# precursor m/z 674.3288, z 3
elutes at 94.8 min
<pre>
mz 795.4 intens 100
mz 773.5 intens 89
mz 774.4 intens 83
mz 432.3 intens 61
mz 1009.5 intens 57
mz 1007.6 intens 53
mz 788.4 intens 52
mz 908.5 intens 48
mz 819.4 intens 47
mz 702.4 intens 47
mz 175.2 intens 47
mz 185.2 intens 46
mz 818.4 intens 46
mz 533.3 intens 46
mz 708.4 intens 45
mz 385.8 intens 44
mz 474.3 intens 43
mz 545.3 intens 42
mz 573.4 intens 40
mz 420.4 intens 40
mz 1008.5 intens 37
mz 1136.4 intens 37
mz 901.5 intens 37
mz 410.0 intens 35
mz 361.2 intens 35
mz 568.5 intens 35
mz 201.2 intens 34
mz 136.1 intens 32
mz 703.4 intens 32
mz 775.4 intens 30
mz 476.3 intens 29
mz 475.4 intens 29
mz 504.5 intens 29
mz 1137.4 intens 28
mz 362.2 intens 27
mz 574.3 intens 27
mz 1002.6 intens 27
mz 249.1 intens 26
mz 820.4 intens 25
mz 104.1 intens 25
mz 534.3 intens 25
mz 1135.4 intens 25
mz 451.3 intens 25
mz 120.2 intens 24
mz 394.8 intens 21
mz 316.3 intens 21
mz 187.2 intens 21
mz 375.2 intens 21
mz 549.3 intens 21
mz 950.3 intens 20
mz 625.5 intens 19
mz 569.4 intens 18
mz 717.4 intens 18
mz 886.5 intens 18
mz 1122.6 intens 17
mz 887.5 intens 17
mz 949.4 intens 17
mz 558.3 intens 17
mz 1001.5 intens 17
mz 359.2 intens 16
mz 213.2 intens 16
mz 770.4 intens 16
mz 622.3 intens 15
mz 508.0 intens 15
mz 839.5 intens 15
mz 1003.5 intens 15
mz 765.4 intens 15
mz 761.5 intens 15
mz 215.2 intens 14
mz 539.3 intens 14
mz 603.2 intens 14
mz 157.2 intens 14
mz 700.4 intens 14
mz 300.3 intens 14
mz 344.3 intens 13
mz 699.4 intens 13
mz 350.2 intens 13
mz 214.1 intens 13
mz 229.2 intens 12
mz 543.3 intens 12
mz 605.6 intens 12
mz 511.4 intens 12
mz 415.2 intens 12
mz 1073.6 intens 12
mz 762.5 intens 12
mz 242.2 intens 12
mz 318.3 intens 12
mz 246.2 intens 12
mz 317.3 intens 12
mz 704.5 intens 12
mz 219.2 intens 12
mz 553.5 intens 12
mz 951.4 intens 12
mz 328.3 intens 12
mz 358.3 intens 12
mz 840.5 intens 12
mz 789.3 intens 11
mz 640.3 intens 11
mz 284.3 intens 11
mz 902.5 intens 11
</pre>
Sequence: [Delta:H(2)C(2)]-SGHPGAPMGMADIAEVLWR [tentative]
Precursor neutral mass: 2019.965 Da
Annotated peaks:
104.1,imm M
175.2,y1
361.2,y2
410.0,b9^2
474.3,y3
533.3,b6
568.5,b12^2
573.4,y4
702.4,y5
761.5,b8
765.4,b16-H2O^2
773.5,y6
818.4,b9
886.5,y7
949.4,b10
1001.5,y8

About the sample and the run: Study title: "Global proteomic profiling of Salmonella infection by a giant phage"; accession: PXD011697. Conditions of this sample: organism: Salmonella enterica serovar Typhimurium; material: cells; medium: M9CA medium with glucose. Proteins were subjected to digestion with trypsin. Mass spectrometer used: Orbitrap Fusion Lumos. The fragment scans are low resolution (about ±0.5 m/z).